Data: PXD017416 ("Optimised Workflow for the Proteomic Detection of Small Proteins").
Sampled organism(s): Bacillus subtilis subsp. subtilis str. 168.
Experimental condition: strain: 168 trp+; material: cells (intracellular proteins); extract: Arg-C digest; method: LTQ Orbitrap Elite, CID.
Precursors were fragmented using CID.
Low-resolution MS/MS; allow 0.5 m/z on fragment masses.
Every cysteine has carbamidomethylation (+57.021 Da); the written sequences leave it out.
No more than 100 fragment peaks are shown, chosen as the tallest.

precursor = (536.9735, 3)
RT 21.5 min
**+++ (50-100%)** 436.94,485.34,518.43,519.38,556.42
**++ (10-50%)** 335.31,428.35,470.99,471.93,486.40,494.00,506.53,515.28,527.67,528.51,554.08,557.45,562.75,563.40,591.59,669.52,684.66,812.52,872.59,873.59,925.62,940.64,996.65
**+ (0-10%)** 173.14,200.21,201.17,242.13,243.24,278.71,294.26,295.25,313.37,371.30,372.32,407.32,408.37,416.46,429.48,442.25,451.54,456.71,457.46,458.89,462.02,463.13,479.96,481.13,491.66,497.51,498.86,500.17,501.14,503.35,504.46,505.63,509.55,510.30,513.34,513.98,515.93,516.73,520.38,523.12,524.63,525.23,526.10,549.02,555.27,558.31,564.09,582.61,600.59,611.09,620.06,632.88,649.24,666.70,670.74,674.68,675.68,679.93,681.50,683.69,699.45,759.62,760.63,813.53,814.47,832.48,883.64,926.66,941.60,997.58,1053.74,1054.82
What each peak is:
b2: 242.13
y7^2: 335.31
y3: 371.30
y4: 428.35
y4 isotope: 429.48
b10^2: 470.99
y5: 485.34
y5 isotope: 486.40
b11-18^2: 518.43
b11^2: 527.67
b12-18^2: 554.08
y6: 556.42
y6 isotope: 557.45
b12^2: 562.75
b13^2 or y13-18^2: 591.59
y7: 669.52
y15^2: 684.66
b10: 940.64
b10 isotope: 941.60
b11: 1053.74
b11 isotope: 1054.82
Best hit: LKPASEGTGVIAGGPVR (confidence 0.99)
Formula: C70H121N21O22 | Calculated mass: 1607.8995 Da | Precursor mass error: -0.5 ppm | Bond coverage: 6 of 16 | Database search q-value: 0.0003 | Source protein: Small ribosomal subunit protein uS5 (rpsE, P21467) | Order not fixed by the main ion series: L1-K2, P3-V10, P15-R17